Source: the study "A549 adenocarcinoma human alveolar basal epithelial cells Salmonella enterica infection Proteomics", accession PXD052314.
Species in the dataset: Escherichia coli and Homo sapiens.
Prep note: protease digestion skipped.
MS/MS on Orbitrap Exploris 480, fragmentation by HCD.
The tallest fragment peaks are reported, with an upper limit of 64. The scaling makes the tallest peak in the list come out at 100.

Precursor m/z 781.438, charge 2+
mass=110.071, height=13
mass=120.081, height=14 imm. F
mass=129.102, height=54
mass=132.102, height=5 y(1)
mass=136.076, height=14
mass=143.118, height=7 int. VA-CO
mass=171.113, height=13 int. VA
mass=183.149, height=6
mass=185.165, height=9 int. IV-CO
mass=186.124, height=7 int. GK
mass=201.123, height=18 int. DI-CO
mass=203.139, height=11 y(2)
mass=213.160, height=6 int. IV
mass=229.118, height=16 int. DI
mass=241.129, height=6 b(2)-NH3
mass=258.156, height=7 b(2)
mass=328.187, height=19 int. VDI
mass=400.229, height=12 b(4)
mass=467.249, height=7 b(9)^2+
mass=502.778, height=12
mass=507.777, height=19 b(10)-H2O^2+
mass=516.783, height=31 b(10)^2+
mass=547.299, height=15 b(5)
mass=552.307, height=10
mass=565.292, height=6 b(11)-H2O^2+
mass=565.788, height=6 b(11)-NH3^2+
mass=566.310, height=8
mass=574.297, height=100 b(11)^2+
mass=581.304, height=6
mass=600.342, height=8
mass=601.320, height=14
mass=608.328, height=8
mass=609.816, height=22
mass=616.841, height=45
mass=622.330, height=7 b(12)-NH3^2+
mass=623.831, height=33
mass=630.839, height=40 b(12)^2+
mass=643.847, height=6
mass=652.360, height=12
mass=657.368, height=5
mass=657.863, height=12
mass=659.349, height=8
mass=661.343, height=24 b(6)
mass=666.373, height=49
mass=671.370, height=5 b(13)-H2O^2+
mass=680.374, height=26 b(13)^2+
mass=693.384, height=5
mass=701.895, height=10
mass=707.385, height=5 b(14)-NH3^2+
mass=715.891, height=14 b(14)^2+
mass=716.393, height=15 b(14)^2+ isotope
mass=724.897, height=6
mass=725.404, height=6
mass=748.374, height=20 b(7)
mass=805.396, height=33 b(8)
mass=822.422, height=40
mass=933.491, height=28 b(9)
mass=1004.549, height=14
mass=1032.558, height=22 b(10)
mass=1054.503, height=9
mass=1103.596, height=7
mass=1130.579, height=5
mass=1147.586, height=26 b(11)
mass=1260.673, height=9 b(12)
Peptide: TRAAFNSGKVDIVAI (0.99)
Modifications: none
Molecular formula: C69H116N20O21
Calculated mass: 1560.8624 Da
Bond coverage: 12 of 14
Stretches of unproven order: T1-R2